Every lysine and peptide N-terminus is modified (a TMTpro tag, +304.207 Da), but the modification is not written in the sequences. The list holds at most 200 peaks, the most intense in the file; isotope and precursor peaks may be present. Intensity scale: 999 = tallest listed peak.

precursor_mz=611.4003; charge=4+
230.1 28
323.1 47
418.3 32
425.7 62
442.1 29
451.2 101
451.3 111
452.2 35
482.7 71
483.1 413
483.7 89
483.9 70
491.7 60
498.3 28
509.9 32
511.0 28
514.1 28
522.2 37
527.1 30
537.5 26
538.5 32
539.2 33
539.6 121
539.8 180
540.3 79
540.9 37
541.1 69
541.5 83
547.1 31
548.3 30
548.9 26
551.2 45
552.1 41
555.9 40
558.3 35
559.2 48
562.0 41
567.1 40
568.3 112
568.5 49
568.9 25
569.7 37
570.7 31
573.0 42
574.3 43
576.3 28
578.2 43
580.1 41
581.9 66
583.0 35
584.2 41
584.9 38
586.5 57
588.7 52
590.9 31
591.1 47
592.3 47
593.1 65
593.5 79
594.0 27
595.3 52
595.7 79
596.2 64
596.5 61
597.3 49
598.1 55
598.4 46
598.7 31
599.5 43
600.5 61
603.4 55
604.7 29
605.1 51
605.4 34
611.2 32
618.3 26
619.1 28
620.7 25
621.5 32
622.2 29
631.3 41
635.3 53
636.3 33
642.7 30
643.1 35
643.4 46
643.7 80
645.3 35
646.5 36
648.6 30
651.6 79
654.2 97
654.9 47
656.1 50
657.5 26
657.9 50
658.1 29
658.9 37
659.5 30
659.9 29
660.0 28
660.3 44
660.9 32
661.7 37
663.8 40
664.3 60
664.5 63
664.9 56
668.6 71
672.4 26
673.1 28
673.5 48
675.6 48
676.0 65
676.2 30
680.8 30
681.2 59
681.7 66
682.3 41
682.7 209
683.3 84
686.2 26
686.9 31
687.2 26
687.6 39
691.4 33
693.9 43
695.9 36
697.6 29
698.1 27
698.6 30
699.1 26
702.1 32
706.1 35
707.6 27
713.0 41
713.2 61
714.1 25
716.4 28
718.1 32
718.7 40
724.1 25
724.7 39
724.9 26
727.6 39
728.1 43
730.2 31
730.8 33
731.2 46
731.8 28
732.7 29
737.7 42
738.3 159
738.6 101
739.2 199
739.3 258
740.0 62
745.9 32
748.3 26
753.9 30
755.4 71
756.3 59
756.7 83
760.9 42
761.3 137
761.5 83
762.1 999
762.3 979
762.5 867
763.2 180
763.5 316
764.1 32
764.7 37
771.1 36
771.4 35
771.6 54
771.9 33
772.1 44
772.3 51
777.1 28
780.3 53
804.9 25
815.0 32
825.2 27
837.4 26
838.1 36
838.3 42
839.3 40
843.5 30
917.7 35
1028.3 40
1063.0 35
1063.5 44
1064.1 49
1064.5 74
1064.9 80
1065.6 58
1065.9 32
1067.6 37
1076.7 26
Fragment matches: 451.3 y1 +K, 541.5 y4++ +VVK, 654.2 y6++ +PE, 682.7 y7++ +G, 739.3 y8++ +I, 418.3 b1 +L, 483.1 b3++ +KD, 539.8 b4++ +I, 568.3 b5++ +G, 452.2 y1 isotope
Sequences that fit:
  LKDIGPEVVKK	99%
Mods: only the fixed ones | Formula: C88[13C]28H200N18[15N]8O28 | Bonds covered: 6 of 10 | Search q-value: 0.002 | Protein: Peroxisomal multifunctional enzyme type 2 (HSD17B4, P51659) | Taxon: Homo sapiens | Precursor neutral mass: 2441.572 Da

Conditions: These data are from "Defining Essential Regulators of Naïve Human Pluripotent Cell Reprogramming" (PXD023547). Organism of origin: Homo sapiens. Protease for the digest: trypsin. The measurements used Orbitrap Fusion Lumos as the mass spectrometer and CID for fragmentation. Fragment tolerance: 0.5 m/z.